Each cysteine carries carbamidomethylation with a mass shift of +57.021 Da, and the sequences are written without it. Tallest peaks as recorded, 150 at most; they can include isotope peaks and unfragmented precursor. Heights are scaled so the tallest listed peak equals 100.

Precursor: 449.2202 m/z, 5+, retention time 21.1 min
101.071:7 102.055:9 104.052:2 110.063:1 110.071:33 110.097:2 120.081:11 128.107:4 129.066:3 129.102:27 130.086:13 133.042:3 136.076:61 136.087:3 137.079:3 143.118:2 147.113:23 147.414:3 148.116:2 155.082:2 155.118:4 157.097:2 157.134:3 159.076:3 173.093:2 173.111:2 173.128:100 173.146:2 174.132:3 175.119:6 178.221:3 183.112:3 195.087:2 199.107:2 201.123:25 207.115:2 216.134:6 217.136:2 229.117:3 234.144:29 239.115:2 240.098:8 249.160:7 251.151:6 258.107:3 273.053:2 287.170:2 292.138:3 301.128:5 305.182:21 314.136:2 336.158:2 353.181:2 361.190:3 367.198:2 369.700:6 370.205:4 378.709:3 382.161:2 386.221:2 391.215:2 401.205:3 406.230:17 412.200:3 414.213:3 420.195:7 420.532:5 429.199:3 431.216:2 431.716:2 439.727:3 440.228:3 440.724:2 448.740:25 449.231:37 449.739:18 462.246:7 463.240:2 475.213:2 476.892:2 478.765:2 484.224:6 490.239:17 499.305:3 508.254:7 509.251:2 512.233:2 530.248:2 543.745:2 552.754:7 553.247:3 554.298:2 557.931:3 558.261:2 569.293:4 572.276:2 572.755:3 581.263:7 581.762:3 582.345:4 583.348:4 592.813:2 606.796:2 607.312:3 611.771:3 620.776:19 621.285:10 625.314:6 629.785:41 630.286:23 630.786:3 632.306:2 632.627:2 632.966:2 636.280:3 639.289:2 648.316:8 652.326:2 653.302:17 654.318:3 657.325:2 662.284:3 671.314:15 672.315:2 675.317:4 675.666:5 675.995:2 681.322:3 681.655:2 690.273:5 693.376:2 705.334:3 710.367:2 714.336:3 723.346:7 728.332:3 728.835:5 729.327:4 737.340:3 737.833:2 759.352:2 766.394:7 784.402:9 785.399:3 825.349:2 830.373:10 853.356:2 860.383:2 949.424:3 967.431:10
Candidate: TVEQLHYIPGHHTCYTASK (confident)
Calculated monoisotopic mass: 2241.0637 Da
Specificity: one end was not made by the enzyme
Order not shown by the fragments: T1-V2, E3-L5, H6-I8
Interpreted peaks:
101.071  Q immonium
102.055  E immonium
110.071  H immonium
129.102  y1-H2O
130.086  y1-NH3
133.042  C(cam) immonium
136.076  Y immonium
137.079  Y immonium M+1
147.113  y1
148.116  y1 M+1
155.082  internal-PG
159.076  internal-AS
173.093  internal-TA
173.128  a2
174.132  a2 M+1
183.112  b2-H2O
195.087  internal-GH
201.123  b2
216.134  y2-H2O
217.136  y2-H2O M+1
229.117  internal-VE
234.144  y2
239.115  internal-HT
240.098  internal-EQ-H2O
251.151  internal-LH
258.107  internal-EQ
287.170  y3-H2O
292.138  internal-PGH
301.128  internal-HY
305.182  y3
336.158  internal-YTA
406.230  y4
414.213  internal-LHY
420.195  y11+++
420.532  y11+++ M+1
429.199  internal-PGHH
475.213  y8-H2O++
484.224  y8++
508.254  internal-EQLH
509.251  internal-EQLH M+1
530.248  internal-PGHHT
543.745  y9-H2O++
552.754  y9++
553.247  y9++ M+1
557.931  y14+++
558.261  y14+++ M+1
569.293  y5
581.263  y10++
581.762  y10++ M+1
620.776  y11-H2O++
621.285  y11-H2O++ M+1
629.785  y11++
630.286  y11++ M+1
630.786  y11++ M+2
681.322  y17+++
681.655  y17+++ M+1
690.273  internal-PGHHTC
729.327  y6
759.352  y13-NH3++
830.373  y7
949.424  y8-H2O
967.431  y8

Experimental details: Sample details: run type: standard; material: synthetic tryptic peptide pool. Precursors were fragmented using HCD; instrument: Orbitrap Fusion ETD. No biological sample was used; the peptides were synthesised.